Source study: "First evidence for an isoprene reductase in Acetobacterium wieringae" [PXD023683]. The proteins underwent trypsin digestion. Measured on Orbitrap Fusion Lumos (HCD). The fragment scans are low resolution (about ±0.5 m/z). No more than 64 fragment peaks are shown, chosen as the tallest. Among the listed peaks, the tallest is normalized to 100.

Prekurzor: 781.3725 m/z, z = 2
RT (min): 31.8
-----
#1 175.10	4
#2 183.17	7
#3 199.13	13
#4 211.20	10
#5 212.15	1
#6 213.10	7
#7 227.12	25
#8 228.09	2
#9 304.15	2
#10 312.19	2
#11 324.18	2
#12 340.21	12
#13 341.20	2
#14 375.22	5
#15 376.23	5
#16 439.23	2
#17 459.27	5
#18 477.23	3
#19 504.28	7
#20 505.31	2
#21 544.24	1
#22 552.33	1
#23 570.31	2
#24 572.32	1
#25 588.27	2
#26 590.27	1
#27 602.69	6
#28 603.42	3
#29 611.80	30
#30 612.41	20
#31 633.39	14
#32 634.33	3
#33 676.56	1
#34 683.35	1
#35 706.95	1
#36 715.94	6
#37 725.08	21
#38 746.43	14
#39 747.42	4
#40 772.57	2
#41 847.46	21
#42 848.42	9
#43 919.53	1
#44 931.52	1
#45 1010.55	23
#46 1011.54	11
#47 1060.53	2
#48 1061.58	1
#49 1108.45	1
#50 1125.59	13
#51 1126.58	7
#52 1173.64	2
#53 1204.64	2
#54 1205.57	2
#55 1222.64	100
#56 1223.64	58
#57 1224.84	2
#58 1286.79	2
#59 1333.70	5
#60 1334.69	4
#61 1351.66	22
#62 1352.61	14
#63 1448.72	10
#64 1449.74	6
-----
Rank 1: IPEPDYTIEEAER
Est. probability: 0.99
PTMs: none; Error: -0.2 ppm; Intensity explained: 77%; Order not fixed by the main ion series: A11-E12
Matched peaks:
-----
#1 175.10	4 (y(1)+)
#2 183.17	7 (a(2)+)
#3 199.13	13 (?)
#4 211.20	10 (b(2)+)
#5 212.15	1 (?)
#6 213.10	7 (?)
#7 227.12	25 (?)
#8 228.09	2 (?)
#9 304.15	2 (?)
#10 312.19	2 (a(3)+)
#11 324.18	2 (?)
#12 340.21	12 (b(3)+)
#13 341.20	2 (?)
#14 375.22	5 (y(3)+)
#15 376.23	5 (?)
#16 439.23	2 (?)
#17 459.27	5 (?)
#18 477.23	3 (?)
#19 504.28	7 (y(4)+)
#20 505.31	2 (y(4)+ 13C)
#21 544.24	1 (?)
#22 552.33	1 (b(5)+)
#23 570.31	2 (?)
#24 572.32	1 (?)
#25 588.27	2 (?)
#26 590.27	1 (?)
#27 602.69	6 (?)
#28 603.42	3 (?)
#29 611.80	30 (y(10)++)
#30 612.41	20 (?)
#31 633.39	14 (y(5)+)
#32 634.33	3 (y(5)+ 13C)
#33 676.56	1 (?)
#34 683.35	1 (?)
#35 706.95	1 (?)
#36 715.94	6 (y(12)-H2O++)
#37 725.08	21 (y(12)++)
#38 746.43	14 (y(6)+)
#39 747.42	4 (y(6)+ 13C)
#40 772.57	2 (?)
#41 847.46	21 (y(7)+)
#42 848.42	9 (y(7)+ 13C)
#43 919.53	1 (?)
#44 931.52	1 (?)
#45 1010.55	23 (y(8)+)
#46 1011.54	11 (y(8)+ 13C)
#47 1060.53	2 (?)
#48 1061.58	1 (?)
#49 1108.45	1 (?)
#50 1125.59	13 (y(9)+)
#51 1126.58	7 (y(9)+ 13C)
#52 1173.64	2 (?)
#53 1204.64	2 (y(10)-H2O+)
#54 1205.57	2 (?)
#55 1222.64	100 (y(10)+)
#56 1223.64	58 (y(10)+ 13C)
#57 1224.84	2 (?)
#58 1286.79	2 (?)
#59 1333.70	5 (y(11)-H2O+)
#60 1334.69	4 (?)
#61 1351.66	22 (y(11)+)
#62 1352.61	14 (y(11)+ 13C)
#63 1448.72	10 (y(12)+)
#64 1449.74	6 (y(12)+ 13C)
-----